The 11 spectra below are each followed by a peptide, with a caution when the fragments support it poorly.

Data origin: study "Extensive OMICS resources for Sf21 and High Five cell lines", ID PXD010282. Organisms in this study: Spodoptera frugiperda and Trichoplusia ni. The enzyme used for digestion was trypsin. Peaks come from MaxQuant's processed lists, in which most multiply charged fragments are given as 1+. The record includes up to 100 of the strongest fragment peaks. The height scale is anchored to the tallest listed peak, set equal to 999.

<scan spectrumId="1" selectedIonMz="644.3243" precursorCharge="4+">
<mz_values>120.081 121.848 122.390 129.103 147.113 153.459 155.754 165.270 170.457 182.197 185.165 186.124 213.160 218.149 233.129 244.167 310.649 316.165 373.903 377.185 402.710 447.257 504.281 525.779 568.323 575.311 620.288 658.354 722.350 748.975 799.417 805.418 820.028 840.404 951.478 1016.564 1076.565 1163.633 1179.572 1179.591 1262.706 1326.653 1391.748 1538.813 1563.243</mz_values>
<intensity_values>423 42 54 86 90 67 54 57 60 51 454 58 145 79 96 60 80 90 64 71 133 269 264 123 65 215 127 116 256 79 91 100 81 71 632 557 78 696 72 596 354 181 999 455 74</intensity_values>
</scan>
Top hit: LVPNRHDIAFVEFANEM(+15.99)QSAAAK
How sure: firm
Modified residues: oxidation on M17
Assigned peaks:
- 1391.75: b(12)
- 1163.63: b(10)
- 1016.56: b(9)
- 1538.81: b(13)
- 185.17: a(2)
- 120.08: immonium F
- 1262.71: b(11)
- 447.26: y(5)
- 722.35: y(7)
- 575.31: y(6)
- 213.16: b(2)
- 620.29: internal PNRHD
- 658.35: y(7)-CH4SO
- 147.11: y(1)
- 129.10: y(1)-H2O
- 218.15: y(2)

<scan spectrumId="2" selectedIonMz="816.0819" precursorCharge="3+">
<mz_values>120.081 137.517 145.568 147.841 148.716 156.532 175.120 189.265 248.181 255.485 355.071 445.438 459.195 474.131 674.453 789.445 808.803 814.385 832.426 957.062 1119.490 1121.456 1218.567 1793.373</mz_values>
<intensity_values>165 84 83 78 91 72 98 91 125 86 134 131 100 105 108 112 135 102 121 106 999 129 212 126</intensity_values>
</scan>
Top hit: QLTETASTLLGLVGDDEASALADR
How sure: tentative
Assigned peaks:
- 1119.49: y(11)
- 1218.57: y(12)
- 832.43: y(8)
- 814.39: b(8)-H2O
- 175.12: y(1)

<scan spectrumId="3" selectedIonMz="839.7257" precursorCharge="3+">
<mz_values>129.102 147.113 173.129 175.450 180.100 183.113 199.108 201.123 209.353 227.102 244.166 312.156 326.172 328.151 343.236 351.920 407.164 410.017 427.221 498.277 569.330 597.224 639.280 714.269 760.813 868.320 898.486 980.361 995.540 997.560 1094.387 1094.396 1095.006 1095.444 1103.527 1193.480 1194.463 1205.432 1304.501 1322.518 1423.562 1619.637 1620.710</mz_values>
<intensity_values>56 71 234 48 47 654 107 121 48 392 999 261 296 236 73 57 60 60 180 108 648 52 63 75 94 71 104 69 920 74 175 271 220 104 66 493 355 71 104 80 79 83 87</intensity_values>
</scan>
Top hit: VTEPEENEDHENVPTEVPEVPK
How sure: good
Modified residues: none
Assigned peaks:
- 244.17: y(2)
- 995.54: y(9)
- 183.11: b(2)-H2O
- 569.33: y(5)
- 227.10: internal EP
- 326.17: internal EVP
- 312.16: b(3)-H2O
- 328.15: internal TEP
- 173.13: a(2)
- 427.22: b(4)
- 201.12: b(2)
- 498.28: y(9)++
- 199.11: internal PT
- 898.49: y(8)
- 1423.56: b(12)
- 343.24: y(3)
- 147.11: y(1)
- 129.10: y(1)-H2O

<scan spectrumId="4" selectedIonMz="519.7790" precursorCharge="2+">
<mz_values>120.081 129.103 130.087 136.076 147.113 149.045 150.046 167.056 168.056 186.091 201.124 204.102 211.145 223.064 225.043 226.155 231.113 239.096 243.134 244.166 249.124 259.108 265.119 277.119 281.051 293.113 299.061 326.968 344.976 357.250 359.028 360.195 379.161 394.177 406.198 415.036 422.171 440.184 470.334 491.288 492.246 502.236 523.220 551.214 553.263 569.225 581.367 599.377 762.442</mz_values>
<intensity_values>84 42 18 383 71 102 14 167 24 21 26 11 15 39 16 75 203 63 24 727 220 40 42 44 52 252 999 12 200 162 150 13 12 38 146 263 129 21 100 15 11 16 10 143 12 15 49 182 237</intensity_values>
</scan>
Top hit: EFYELIPK
How sure: good
Also possible: EFYEIIPK - speculative
Mass alone cannot separate the I and L versions.
Modified residues: none
Assigned peaks (first sequence):
- 244.17: y(2)
- 136.08: immonium Y
- 293.11: internal YE
- 762.44: y(6)
- 249.12: a(2)
- 599.38: y(5)
- 357.25: y(3)
- 406.20: internal YEL
- 551.21: b(4)-H2O
- 422.17: b(3)-H2O
- 470.33: y(4)
- 120.08: immonium F
- 226.16: y(2)-H2O
- 147.11: y(1)
- 581.37: y(5)-H2O
- 277.12: b(2)
- 129.10: y(1)-H2O
- 265.12: internal YE-CO
- 259.11: b(2)-H2O
- 243.13: internal EL
- 440.18: b(3)
- 130.09: y(1)-NH3
- 211.15: internal IP
- 569.23: b(4)
- 553.26: internal FYEL

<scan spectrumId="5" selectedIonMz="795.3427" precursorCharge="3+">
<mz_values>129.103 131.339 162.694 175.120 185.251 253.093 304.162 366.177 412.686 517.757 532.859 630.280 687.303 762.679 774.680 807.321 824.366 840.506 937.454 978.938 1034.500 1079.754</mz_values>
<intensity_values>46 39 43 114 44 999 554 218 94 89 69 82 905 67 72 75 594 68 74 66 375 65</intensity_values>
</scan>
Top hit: DHINM(+15.99)M(+15.99)GFSGNNPLHGPNDER
How sure: good
Modified residues: oxidation on M5 and oxidation on M6
Assigned peaks:
- 253.09: b(2)
- 687.30: y(6)
- 824.37: y(7)
- 304.16: y(2)
- 1034.50: y(9)
- 366.18: b(3)
- 175.12: y(1)
- 412.69: y(7)++
- 517.76: y(9)++
- 630.28: y(5)
- 937.45: y(8)

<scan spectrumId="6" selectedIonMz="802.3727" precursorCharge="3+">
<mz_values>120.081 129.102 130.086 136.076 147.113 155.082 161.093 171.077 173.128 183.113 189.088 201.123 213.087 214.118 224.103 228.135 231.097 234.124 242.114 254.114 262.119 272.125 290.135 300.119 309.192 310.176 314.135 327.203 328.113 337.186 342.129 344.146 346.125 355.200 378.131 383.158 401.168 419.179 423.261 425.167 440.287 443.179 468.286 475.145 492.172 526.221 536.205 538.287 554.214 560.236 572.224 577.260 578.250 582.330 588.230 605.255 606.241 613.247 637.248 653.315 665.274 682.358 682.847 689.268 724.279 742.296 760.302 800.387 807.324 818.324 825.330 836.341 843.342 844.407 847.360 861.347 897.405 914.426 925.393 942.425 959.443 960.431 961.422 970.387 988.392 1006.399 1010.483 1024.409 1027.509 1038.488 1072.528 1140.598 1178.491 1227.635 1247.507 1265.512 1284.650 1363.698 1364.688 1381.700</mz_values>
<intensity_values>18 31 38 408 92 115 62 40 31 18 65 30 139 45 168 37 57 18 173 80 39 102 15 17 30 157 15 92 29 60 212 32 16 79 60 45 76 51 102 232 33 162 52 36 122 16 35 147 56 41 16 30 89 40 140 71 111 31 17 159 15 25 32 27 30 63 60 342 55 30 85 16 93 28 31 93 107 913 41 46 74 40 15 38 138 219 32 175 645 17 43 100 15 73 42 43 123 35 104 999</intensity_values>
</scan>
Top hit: TSTEPDETYPGSLLNFDDLYK
How sure: firm
Modified residues: none
Assigned peaks:
- 1381.70: y(12)
- 914.43: y(7)
- 1027.51: y(8)
- 136.08: immonium Y
- 800.39: y(6)
- 1006.40: b(9)-H2O
- 342.13: internal EPD
- 1024.41: b(9)
- 242.11: internal PGS
- 224.10: internal PGS-H2O
- 443.18: internal TEPD
- 653.32: y(5)
- 310.18: y(2)
- 538.29: y(4)
- 213.09: internal PD
- 1284.65: y(11)
- 492.17: internal NFDD
- 155.08: internal PG
- 606.24: internal PDETY
- 897.41: y(7)-NH3
- 1364.69: y(12)-NH3
- 423.26: y(3)
- 272.13: b(3)-H2O
- 1140.60: y(9)
- 843.34: b(8)-H2O
- 861.35: b(8)
- 147.11: y(1)
- 355.20: internal PGSL
- 401.17: b(4)-H2O
- 1227.64: y(10)
- 189.09: b(2)
- 742.30: b(7)-H2O
- 161.09: a(2)
- 760.30: b(7)
- 378.13: internal FDD
- 231.10: internal TE
- 468.29: internal PGSLL
- 419.18: b(4)
- 1265.51: b(12)
- 1247.51: b(12)-H2O
- 582.33: internal PGSLLN
- 171.08: b(2)-H2O
- 262.12: internal NF
- 130.09: y(1)-NH3
- 228.14: internal LN
- 1363.70: y(12)-H2O
- 344.15: internal DDL
- 1010.48: y(8)-NH3
- 682.85: y(12)-NH3++
- 613.25: b(6)-H2O
- 173.13: internal SL-CO
- 129.10: y(1)-H2O
- 201.12: internal SL
- 328.11: internal DET-H2O
- 682.36: y(12)-H2O++
- 234.12: internal NF-CO
- 183.11: internal SL-H2O
- 120.08: immonium F
- 346.13: internal DET
- 290.14: b(3)
- 1178.49: b(11)

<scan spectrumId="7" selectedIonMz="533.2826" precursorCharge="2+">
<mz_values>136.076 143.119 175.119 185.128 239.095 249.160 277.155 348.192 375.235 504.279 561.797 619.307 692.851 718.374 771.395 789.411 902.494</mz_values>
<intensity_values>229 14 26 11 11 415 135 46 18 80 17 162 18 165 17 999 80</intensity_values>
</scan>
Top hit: YIAVDETVR
How sure: firm
Modified residues: none
Assigned peaks:
- 789.41: y(7)
- 249.16: a(2)
- 136.08: immonium Y
- 718.37: y(6)
- 619.31: y(5)
- 277.16: b(2)
- 504.28: y(4)
- 902.49: y(8)
- 348.19: b(3)
- 175.12: y(1)
- 375.24: y(3)
- 771.40: y(7)-H2O
- 185.13: internal IA

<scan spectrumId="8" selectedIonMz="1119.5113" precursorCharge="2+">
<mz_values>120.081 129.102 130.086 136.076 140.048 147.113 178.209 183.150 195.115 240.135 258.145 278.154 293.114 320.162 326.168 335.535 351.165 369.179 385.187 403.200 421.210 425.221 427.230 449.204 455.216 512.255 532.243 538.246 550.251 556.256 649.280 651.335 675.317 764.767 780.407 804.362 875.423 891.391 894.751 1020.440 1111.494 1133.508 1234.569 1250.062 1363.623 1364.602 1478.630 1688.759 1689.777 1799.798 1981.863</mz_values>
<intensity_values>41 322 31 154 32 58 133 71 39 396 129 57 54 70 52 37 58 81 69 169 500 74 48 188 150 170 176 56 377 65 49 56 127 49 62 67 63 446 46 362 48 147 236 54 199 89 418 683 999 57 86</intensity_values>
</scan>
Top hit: EKYEPLDETIESEYSFMK
How sure: firm
Modified residues: none
Assigned peaks:
- 1689.78: y(14) iso1
- 1688.76: y(14)
- 421.21: b(3)
- 891.39: y(7)
- 1478.63: y(12)
- 240.14: b(2)-H2O
- 550.25: b(4)
- 1020.44: y(8)
- 129.10: y(1)-H2O
- 1234.57: y(10)
- 1363.62: y(11)
- 532.24: b(4)-H2O
- 512.26: y(4)
- 403.20: b(3)-H2O
- 136.08: immonium Y
- 455.22: internal EPLD
- 1133.51: y(9)
- 258.15: b(2)
- 675.32: y(5)
- 425.22: y(3)
- 804.36: y(6)
- 875.42: b(7)
- 147.11: y(1)
- 1799.80: y(15)-H2O
- 278.15: y(2)
- 293.11: internal YE
- 120.08: immonium F
- 130.09: y(1)-NH3

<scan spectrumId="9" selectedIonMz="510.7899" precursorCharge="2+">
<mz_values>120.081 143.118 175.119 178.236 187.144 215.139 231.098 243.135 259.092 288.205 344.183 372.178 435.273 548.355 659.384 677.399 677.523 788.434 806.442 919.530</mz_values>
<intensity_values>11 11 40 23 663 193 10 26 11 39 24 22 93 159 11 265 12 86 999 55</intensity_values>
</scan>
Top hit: TLEELFLR
How sure: firm
Modified residues: none
Assigned peaks:
- 806.44: y(6)
- 187.14: a(2)
- 677.40: y(5)
- 215.14: b(2)
- 548.36: y(4)
- 435.27: y(3)
- 788.43: y(6)-H2O
- 919.53: y(7)
- 175.12: y(1)
- 288.21: y(2)
- 243.14: internal LE
- 344.18: b(3)
- 372.18: internal LEE
- 659.38: y(5)-H2O
- 259.09: internal EE
- 120.08: immonium F
- 231.10: internal EE-CO

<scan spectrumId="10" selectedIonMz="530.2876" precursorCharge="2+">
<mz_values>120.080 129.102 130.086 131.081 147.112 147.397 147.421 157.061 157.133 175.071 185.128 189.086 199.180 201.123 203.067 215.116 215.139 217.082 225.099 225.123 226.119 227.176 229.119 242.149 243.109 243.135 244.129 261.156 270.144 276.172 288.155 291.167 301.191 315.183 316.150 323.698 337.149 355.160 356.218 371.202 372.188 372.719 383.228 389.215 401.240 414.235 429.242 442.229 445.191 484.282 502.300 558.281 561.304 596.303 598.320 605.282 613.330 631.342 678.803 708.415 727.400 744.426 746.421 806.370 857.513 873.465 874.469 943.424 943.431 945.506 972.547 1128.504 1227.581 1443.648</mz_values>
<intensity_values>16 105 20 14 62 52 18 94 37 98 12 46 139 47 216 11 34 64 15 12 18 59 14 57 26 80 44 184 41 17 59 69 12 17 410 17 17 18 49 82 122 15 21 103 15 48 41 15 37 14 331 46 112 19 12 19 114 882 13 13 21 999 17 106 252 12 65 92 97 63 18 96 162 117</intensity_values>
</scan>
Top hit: SDIIELQNK
How sure: firm
Modified residues: none
Assigned peaks:
- 744.43: y(6)
- 631.34: y(5)
- 316.15: b(3)
- 502.30: y(4)
- 857.51: y(7)
- 203.07: b(2)
- 261.16: y(2)
- 199.18: internal II-CO
- 372.19: y(3)-NH3
- 613.33: y(5)-H2O
- 129.10: y(1)-H2O
- 389.22: y(3)
- 175.07: a(2)
- 371.20: y(3)-H2O
- 243.14: internal IE
- 147.11: y(1)
- 227.18: internal II
- 288.16: a(3)
- 242.15: internal LQ
- 356.22: internal IIE
- 201.12: internal DI-CO
- 558.28: b(5)
- 244.13: y(2)-NH3
- 429.24: b(4)
- 215.14: internal IE-CO
- 243.11: internal QN
- 727.40: y(6)-NH3
- 130.09: y(1)-NH3
- 972.55: y(8)
- 372.72: y(6)++
- 401.24: a(4)
- 229.12: internal DI
- 225.12: internal IE-H2O
- 215.12: internal QN-CO

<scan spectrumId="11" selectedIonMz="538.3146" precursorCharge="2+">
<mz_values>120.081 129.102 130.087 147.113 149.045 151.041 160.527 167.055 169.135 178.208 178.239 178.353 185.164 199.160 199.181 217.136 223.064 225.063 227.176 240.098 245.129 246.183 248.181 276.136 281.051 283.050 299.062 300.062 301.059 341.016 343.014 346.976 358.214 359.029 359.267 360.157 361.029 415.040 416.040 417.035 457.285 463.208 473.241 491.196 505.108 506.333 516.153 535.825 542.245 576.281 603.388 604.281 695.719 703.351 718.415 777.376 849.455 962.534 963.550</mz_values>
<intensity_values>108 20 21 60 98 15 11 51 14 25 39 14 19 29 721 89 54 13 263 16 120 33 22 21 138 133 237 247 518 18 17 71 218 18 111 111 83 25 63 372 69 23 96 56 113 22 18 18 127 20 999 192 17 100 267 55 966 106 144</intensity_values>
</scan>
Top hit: LLMDPFLVK
How sure: firm
Modified residues: none
Assigned peaks:
- 603.39: y(5)
- 849.46: y(7)
- 199.18: a(2)
- 718.42: y(6)
- 227.18: b(2)
- 358.21: b(3)
- 245.13: internal PF
- 359.27: y(3)
- 360.16: internal LMD
- 120.08: immonium F
- 962.53: y(8)
- 473.24: b(4)
- 457.29: internal PFLV
- 147.11: y(1)
- 491.20: internal MDPF
- 246.18: y(2)
- 506.33: y(4)
- 130.09: y(1)-NH3
- 129.10: y(1)-H2O